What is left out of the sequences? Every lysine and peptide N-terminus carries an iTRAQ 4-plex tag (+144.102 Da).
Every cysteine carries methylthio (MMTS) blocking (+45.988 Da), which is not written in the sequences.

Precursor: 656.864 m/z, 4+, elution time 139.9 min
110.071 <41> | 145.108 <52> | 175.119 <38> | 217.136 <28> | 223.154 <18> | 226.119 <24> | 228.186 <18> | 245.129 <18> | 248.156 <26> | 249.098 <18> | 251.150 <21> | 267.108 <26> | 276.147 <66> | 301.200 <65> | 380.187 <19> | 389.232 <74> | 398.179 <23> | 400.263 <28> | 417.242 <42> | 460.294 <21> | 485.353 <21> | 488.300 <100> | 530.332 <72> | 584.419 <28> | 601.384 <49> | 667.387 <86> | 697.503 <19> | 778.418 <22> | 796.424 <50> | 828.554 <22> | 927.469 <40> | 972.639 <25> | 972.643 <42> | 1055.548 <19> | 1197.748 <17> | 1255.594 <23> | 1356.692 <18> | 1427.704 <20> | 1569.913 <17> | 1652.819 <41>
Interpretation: MIVIVKPQATAEQMEHLLER
Estimated confidence: secure, 99%
Share of listed intensity explained: 78%
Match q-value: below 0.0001
Observed mass: 2623.427 Da
Stretches of unproven order: V5-K6, P7-Q8, A9-T10, A11-E12, L18-E19
Fragment annotation:
ion	m/z
y1	175.119
y3	417.242
y4	530.332
y5	667.387
y6	796.424
y7	927.469
y8	1055.548
y10	1255.594
y12	1427.704
y14	1652.819
b1	276.147
b2	389.232
b3	488.300
b4	601.384
b6	972.643
b8	1197.748
b12	1569.913
y6-H2O	778.418
a1	248.156
int HL-CO	223.154
int PQ	226.119
int EH-H2O	249.098
int HL	251.150
int EH	267.108
int IVK	485.353
int VIVK	584.419
imm(H)	110.071
intact tag	145.108

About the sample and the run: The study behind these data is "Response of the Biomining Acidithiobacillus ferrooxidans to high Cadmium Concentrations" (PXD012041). Sample: Acidithiobacillus ferrooxidans ATCC 53993. Conditions of this sample: strain: ATCC 53993; material: cells; itraq mix: control (114), adapted to 100 mM CdSO4 (115), 60 min shock in 75 mM CdSO4 (116). The sample was digested using trypsin. For these measurements the instrument was TripleTOF 5600.